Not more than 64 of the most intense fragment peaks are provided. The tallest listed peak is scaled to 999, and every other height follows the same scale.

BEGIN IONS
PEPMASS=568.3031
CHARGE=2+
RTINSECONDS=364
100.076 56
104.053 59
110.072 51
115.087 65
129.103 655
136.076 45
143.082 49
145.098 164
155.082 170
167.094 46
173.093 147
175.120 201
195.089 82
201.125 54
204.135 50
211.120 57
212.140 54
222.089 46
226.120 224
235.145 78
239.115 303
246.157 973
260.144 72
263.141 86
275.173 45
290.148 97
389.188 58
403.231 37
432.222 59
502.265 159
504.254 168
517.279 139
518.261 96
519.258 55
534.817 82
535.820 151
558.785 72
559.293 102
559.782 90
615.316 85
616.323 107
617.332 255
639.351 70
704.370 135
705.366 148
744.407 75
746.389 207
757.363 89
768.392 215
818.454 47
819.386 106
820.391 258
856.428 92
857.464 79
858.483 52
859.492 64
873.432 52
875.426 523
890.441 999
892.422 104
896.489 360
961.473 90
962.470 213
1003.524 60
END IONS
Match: VYVARDADAR
Certainty: strong
Mods: none | Formula: C48H78N16O16 | Mass error: +11.9 ppm | Explained intensity: 31% | Backbone bonds with an ion: 4 of 9 | Precursor neutral mass: 1134.592 Da | Residues whose order the peaks leave open: V1-Y2, V3-D6, A7-D8
Fragment matches: 175.120 [y1], 246.157 [y2], 432.222 [y4], 263.141 [b2], 704.370 [b6], 890.441 [b8], 961.473 [b9], 757.363 [y7-NH3], 856.428 [y8-NH3], 235.145 [a2], 559.293 [precursor-H2O++], 559.782 [precursor-NH3++], 136.076 [imm. Y]
Apparently also in the isolation window: MKEELGNGTR, charge 2, m/z 567.78; its peaks: 260.144 [b2], 389.188 [b3], 504.254 [y5], 875.426 [y8], 1003.524 [y9]

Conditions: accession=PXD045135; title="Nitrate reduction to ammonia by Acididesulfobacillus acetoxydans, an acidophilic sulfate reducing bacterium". Sampled organism(s): Acididesulfobacillus acetoxydans. Recorded for this sample: strain: DSM 29876; material: cells; medium: anoxic basal medium with glycerol and yeast extract; time: mid-exponential phase; treatment: nitrate as electron acceptor (20 mM nitrate). The proteins underwent trypsin digestion. Acquisition: HCD on Orbitrap Exploris 480.